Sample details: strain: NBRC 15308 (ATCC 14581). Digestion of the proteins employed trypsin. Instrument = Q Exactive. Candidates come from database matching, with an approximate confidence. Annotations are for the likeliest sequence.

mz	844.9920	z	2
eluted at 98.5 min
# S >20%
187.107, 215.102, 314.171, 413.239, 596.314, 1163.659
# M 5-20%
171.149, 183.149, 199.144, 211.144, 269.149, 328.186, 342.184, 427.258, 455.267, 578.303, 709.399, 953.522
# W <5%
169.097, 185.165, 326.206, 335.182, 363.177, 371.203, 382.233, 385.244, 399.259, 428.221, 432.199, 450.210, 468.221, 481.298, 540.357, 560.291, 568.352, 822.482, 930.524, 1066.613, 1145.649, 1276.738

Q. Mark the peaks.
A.
371.203,y3 +HSK
428.221,y4 +G
596.314,y6 +PA
709.399,y7 +L
822.482,y8 +L
953.522,y9 +M
1066.613,y10 +I
1163.659,y11 +P
1276.738,y12 +I
215.102,b2 +DV
314.171,b3 +V
413.239,b4 +V
578.303,y6-18
1145.649,y11-18
187.107,a2
385.244,a4
169.097,internal PA
171.149,internal VV-28
183.149,internal IP-28
199.144,internal VV
211.144,internal IP
342.184,internal PIM
363.177,internal PAGH
450.210,internal PAGHS
455.267,internal IPIM
568.352,internal PIMLL

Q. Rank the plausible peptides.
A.
- DVVVIPIMLLPAGHSK, probability 99%